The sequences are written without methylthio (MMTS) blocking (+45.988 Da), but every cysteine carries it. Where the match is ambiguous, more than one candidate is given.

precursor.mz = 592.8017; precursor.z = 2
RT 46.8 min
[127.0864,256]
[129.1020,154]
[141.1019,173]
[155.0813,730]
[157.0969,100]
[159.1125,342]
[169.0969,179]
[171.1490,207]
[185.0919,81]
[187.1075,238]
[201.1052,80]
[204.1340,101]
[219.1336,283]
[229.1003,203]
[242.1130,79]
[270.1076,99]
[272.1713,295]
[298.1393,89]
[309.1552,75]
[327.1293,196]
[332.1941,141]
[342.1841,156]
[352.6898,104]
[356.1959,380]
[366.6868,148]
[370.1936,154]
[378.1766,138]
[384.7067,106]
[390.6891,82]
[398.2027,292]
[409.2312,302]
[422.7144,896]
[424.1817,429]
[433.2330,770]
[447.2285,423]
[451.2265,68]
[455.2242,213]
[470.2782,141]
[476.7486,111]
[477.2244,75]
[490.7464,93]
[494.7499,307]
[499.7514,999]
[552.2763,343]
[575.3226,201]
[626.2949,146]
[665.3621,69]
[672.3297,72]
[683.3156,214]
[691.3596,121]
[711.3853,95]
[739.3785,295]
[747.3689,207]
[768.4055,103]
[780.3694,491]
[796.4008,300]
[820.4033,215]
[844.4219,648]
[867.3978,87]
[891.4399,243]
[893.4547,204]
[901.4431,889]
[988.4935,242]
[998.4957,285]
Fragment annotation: 159.1125 is a2, 169.0969 is b2-H2O, 187.1075 is b2, 219.1336 is y2, 242.1130 is int(SPG), 270.1076 is int(PGD), 309.1552 is int(PGPG), 327.1293 is int(GPGD), 342.1841 is int(PMI), 398.2027 is int(PGDK), 422.7144 is y8++, 424.1817 is int(PGPGD), 447.2285 is y4, 451.2265 is y9++, 470.2782 is int(KPMI), 490.7464 is y10-H2O++, 499.7514 is y10++, 552.2763 is int(PGPGDK), 575.3226 is y5, 626.2949 is int(PGDKPM), 747.3689 is y7, 844.4219 is y8, 901.4431 is y9, 998.4957 is y10
Match: VSPGPGDKPMIS 0.99
PTMs: none
Theoretical neutral mass: 1183.5907 Da
Cleavages seen: 7 of 11
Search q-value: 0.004
From protein: Uncharacterized protein (AXG93_3506s1130, A0A176VKF2)
Position in protein: 97-108
Protein's organism: Marchantia polymorpha
Neutral mass: 1183.589 Da
Termini: one end was not made by the enzyme
Order taken from the database: V1-S2, G6-D7, P9-M10, I11-S12

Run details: The analysed material came from Marchantia polymorpha. The digesting enzyme was trypsin. Precursors were fragmented using HCD; instrument: Orbitrap Exploris 480.